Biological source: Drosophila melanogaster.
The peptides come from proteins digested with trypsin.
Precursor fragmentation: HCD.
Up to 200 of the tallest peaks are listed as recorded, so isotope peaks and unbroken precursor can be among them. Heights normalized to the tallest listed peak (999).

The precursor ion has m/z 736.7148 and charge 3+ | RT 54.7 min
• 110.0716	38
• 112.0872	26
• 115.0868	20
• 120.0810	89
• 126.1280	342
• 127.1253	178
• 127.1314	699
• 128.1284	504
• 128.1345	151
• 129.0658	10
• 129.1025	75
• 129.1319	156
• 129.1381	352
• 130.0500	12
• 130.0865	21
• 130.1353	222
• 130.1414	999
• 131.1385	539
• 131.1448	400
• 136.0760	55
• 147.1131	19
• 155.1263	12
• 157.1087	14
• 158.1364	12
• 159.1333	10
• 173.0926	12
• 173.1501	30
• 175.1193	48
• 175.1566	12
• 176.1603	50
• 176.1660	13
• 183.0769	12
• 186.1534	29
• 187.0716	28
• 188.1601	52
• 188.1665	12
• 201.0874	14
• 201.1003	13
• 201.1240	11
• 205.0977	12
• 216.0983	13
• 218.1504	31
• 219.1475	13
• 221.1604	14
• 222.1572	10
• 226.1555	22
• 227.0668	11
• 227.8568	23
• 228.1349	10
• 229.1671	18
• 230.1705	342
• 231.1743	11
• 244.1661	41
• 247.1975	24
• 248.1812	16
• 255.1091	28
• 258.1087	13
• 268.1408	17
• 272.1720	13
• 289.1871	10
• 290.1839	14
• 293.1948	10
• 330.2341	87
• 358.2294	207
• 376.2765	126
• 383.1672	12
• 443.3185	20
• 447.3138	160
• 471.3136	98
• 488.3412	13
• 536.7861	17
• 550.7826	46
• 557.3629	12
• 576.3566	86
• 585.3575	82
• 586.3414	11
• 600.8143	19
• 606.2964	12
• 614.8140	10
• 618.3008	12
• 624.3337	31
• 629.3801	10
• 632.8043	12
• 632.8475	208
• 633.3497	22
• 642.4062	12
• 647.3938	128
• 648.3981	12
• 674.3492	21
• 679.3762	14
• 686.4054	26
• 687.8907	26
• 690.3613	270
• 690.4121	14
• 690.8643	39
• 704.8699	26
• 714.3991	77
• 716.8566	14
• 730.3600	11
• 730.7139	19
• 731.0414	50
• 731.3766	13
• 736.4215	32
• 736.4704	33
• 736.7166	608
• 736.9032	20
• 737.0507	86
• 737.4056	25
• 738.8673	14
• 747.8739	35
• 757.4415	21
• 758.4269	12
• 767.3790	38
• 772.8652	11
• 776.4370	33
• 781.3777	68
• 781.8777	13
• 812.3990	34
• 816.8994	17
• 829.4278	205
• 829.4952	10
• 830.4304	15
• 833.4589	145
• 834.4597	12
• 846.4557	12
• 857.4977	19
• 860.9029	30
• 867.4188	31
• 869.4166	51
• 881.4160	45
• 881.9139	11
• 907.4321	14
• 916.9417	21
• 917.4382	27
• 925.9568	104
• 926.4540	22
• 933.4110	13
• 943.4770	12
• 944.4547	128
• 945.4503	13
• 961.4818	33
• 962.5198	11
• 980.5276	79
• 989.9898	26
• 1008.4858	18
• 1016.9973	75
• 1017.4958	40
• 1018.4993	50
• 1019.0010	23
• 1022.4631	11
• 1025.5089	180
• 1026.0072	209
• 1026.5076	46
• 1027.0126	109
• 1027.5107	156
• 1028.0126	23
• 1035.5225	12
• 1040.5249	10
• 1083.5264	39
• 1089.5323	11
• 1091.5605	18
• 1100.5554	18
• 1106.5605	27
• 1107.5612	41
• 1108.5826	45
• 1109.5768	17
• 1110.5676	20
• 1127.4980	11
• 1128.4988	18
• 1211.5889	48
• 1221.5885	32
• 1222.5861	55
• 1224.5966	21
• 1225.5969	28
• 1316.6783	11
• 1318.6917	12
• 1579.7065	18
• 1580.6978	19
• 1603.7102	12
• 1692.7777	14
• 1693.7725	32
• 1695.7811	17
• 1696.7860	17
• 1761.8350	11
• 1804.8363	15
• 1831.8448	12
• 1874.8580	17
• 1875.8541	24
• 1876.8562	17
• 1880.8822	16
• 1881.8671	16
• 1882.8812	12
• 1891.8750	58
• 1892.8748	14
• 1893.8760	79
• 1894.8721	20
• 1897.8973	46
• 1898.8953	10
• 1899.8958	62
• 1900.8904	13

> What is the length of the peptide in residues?
15 amino acid residues.

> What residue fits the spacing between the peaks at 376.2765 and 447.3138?
Measured gap 71.0373 versus residue mass 71.0371: a match to alanine (A).

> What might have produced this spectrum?
[TMT6plex]-QLNEDDRQFGEAEAK[TMT6plex] - confident

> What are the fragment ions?
376.28  y1
447.31  y2
576.36  y3
647.39  y4
776.44  y5
833.46  y6
980.53  y7
1108.58  y8
632.85  y9^2+
690.36  y10^2+
747.87  y11^2+
812.40  y12^2+
869.42  y13^2+
925.96  y14^2+
358.23  b1
471.31  b2
585.36  b3
714.40  b4
829.43  b5
944.45  b6
1100.56  b7
550.78  b7^2+
614.81  b8^2+
716.86  b10^2+
781.38  b11^2+
816.90  b12^2+
1761.84  b13
881.42  b13^2+
916.94  b14^2+
629.38  y4-H2O
758.43  y5-H2O
962.52  y7-H2O
1091.56  y8-NH3
624.33  y9-NH3^2+
738.87  y11-H2O^2+
860.90  y13-NH3^2+
917.44  y14-NH3^2+
1083.53  b7-NH3
1211.59  b8-NH3
606.30  b8-NH3^2+
772.87  b11-NH3^2+
330.23  a1
443.32  a2
557.36  a3
686.41  a4
730.71  precursor-H2O^3+
731.04  precursor-NH3^3+
736.72  precursor^3+
173.09  internal EA-CO
183.08  internal EA-H2O
187.07  internal GE
201.09  internal EA
205.10  internal FG
228.13  internal LN
258.11  internal GEA
112.09  R-NH3 immonium
120.08  F immonium
230.17  tag ion
126.13  reporter
127.13  reporter
127.13  reporter
128.13  reporter
128.13  reporter
129.13  reporter
129.14  reporter
130.14  reporter
130.14  reporter
131.14  reporter
131.14  reporter
231.17  tag ion iso1
633.35  y9^2+ iso1
648.40  y4 iso1
690.86  y10^2+ iso1
731.38  precursor-NH3^3+ iso1
737.05  precursor^3+ iso1
781.88  b11^2+ iso1
830.43  b5 iso1
834.46  y6 iso1
881.91  b13^2+ iso1
926.45  y14^2+ iso1
945.45  b6 iso1
1109.58  y8 iso1

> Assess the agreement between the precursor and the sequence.
The calculated m/z comes out at 736.7147, for an error of +0.1 ppm.

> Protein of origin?
Iron-sulfur cluster assembly 2 homolog, mitochondrial (Dmel\CG13623, Q9VC65), residues 76 to 90.

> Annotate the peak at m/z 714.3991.
m/z 714.3991 is due to b4, that is, the first 4 residues (QLNE), charge 1+.